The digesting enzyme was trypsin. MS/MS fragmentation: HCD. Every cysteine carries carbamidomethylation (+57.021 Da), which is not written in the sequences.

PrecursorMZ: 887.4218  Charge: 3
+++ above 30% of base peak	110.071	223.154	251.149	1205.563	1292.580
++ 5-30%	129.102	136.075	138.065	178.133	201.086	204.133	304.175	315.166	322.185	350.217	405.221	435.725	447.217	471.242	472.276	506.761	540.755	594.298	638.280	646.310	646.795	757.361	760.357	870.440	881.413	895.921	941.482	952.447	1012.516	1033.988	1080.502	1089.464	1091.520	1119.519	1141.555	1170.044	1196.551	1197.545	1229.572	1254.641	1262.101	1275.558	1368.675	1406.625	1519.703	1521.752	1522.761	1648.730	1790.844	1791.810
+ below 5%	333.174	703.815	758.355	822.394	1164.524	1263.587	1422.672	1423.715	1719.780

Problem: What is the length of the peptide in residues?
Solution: It has 24 residues.

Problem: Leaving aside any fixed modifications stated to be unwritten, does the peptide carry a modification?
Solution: No modifications to list.

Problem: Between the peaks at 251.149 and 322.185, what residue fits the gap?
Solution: The spacing comes out at 71.036. That corresponds to alanine (A), residue mass 71.037.

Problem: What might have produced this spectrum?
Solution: HLATGNYLAAELNPDYRDAQNEGK (99%)

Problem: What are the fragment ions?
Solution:
ion	m/z
y2+	204.133
y3+	333.174
y4+	447.217
y6+	646.310
y9+	1080.502
y9++	540.755
y11+	1292.580
y11++	646.795
y12+	1406.625
y12++	703.815
y13+	1519.703
y13++	760.357
y14+	1648.730
y15+	1719.780
y16++	895.921
y17++	952.447
y18++	1033.988
y20++	1119.519
y21++	1170.044
y22++	1205.563
y23++	1262.101
b2+	251.149
b3+	322.185
b6+	594.298
b7+	757.361
b8+	870.440
b8++	435.725
b9+	941.482
b9++	471.242
b10+	1012.516
b10++	506.761
b11+	1141.555
b12+	1254.641
b13+	1368.675
y1-H2O+	129.102
y3-H2O+	315.166
y11-NH3+	1275.558
y11-NH3++	638.280
y22-H2O++	1196.551
b3-H2O+	304.175
b4-H2O+	405.221
a2+	223.154
p-H2O+++	881.413
internal-AE	201.086
H immonium	110.071
Y immonium	136.075

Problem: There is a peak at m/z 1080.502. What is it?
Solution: The m/z 1080.502 peak is y9+, meaning the last 9 residues (YRDAQNEGK), charge 1+.